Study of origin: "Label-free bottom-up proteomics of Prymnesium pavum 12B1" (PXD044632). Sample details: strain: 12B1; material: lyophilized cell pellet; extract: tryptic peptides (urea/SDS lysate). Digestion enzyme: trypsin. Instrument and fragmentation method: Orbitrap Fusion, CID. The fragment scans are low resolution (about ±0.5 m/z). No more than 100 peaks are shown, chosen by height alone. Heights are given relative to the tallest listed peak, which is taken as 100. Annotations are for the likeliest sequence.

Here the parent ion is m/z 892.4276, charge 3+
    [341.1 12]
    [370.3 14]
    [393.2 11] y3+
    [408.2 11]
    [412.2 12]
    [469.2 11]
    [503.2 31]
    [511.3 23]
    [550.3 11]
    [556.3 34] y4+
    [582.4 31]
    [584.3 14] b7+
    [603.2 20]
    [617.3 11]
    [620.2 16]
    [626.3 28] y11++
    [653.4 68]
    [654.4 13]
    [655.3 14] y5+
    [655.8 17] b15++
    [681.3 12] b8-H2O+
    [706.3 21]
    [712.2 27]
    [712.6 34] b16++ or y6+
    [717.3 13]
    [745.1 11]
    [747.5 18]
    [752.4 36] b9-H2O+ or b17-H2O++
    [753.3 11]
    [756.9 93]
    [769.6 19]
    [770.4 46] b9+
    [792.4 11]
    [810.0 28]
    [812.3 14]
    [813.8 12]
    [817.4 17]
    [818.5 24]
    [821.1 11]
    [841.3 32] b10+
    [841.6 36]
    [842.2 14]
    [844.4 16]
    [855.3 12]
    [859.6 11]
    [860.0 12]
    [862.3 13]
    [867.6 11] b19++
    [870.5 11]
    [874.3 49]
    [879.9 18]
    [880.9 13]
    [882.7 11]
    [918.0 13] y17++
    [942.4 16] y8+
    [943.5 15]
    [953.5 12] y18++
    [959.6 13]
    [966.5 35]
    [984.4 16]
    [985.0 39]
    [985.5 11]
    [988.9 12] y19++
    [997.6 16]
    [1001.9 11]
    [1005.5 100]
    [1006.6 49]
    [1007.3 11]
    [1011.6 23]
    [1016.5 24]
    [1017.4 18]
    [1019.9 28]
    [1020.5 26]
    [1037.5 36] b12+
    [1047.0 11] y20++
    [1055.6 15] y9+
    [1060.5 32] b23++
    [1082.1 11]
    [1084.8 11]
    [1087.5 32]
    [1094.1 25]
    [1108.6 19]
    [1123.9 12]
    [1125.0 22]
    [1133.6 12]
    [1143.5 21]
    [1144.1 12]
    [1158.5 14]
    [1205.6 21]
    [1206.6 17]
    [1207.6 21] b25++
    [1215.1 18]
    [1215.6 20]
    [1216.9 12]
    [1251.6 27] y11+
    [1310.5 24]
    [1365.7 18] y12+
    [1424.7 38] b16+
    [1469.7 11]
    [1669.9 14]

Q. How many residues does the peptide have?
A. Length: 27 residues.

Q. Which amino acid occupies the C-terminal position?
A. R, that is, arginine.

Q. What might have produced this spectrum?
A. ETPGAAGDAAPVMAANPVIETGVYMSR (very strong, 99%)